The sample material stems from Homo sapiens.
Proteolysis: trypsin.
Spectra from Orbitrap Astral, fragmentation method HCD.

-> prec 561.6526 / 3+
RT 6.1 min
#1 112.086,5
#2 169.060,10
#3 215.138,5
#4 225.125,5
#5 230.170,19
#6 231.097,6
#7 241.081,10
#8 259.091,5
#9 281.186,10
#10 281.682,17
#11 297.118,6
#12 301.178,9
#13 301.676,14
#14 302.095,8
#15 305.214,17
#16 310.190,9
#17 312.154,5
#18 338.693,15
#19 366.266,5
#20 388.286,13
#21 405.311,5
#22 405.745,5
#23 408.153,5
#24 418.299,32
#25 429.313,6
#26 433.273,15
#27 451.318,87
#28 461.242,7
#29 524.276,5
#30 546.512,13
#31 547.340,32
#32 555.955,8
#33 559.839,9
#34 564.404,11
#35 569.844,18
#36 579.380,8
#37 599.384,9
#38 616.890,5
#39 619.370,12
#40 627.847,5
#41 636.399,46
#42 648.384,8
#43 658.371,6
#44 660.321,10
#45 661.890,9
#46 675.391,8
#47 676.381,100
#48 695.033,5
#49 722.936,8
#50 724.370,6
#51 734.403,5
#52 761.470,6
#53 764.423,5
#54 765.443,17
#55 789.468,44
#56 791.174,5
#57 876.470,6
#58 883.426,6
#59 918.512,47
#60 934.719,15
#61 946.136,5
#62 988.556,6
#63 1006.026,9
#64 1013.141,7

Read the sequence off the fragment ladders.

A neutral mass of 1681.936 Da follows from the precursor at m/z 561.6526 with charge 3+.

From the C-terminus, the y series, with water plus one proton (19.018) as its origin:
y1 451.318: +432.300 = K(+304.21)
y2 579.380: +128.062 = Q
y3 636.399: +57.019 = G
y4 765.443: +129.044 = E
Going from the last y ion to the whole peptide (MH+): 917.50 = an open gap

b series | from N-terminus | start H+ (1.007):
b1 418.299: +417.292 = L/I with the terminal +304.21
b2 547.340: +129.041 = E
b3 676.381: +129.041 = E
b4 789.468: +113.087 = L/I
b5 918.512: +129.044 = E

Calculated mass 1681.938 Da; matched peptide [TMTpro]-LEELEEGQK[TMTpro]. Note that the steps do not separate L from I.

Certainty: 99%
Identified fragments: 676.381 b3, 451.318 y1, 918.512 b5, 636.399 y3, 789.468 b4, 547.340 b2, 418.299 b1, 305.214 whole tag, 281.682 y2-NH3++, 765.443 y4, 619.370 y3-NH3, 241.081 int. EE-H2O, 310.190 y3-NH3++, 579.380 y2, 648.384 a3, 658.371 b3-H2O, 876.470 y5-H2O, 231.097 int. EE-CO, 761.470 a4, 259.091 int. EE